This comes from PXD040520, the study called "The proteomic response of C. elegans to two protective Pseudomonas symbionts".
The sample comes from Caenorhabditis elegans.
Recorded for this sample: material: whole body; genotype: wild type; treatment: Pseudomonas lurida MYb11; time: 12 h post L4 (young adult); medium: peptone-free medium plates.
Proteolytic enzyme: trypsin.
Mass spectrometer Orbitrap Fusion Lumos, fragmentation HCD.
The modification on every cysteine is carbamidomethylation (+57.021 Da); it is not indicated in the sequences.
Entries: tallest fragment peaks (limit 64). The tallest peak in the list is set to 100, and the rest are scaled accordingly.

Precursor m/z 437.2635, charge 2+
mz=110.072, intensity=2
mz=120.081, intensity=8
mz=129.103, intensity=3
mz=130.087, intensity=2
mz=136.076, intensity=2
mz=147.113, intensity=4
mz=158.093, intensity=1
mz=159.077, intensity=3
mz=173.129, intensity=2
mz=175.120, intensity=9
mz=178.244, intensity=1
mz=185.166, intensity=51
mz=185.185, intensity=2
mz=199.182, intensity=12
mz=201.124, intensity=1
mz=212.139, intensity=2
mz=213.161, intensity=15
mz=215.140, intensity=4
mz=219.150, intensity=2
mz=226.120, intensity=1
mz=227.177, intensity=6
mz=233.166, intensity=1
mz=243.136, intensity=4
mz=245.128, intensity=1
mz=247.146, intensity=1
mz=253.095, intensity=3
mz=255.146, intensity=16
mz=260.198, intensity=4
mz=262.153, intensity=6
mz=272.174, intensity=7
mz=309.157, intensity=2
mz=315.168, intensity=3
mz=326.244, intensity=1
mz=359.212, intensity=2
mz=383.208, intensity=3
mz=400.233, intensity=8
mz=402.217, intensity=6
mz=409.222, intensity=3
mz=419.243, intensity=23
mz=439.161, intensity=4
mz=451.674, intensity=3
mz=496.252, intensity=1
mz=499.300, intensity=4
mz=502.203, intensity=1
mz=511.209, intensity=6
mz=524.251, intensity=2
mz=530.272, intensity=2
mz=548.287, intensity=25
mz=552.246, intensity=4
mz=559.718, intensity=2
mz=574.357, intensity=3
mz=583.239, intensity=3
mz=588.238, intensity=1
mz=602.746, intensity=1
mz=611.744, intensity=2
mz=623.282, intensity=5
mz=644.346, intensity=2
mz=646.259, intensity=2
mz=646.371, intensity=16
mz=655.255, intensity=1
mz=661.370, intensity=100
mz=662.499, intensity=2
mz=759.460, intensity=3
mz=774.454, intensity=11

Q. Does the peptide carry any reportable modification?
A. Modifications to report: none.

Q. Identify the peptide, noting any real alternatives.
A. VILEFPR, very strong

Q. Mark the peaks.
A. 175.12 (y1), 272.17 (y2), 419.24 (y3), 548.29 (y4), 661.37 (y5), 774.45 (y6), 213.16 (b2), 326.24 (b3), 158.09 (y1-NH3), 255.15 (y2-NH3), 402.22 (y3-NH3), 530.27 (y4-H2O), 644.35 (y5-NH3), 185.17 (a2), 199.18 (internal IL-CO), 215.14 (internal LE-CO), 227.18 (internal IL), 243.14 (internal LE), 245.13 (internal FP), 120.08 (immonium F)

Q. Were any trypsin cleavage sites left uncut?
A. No site was missed.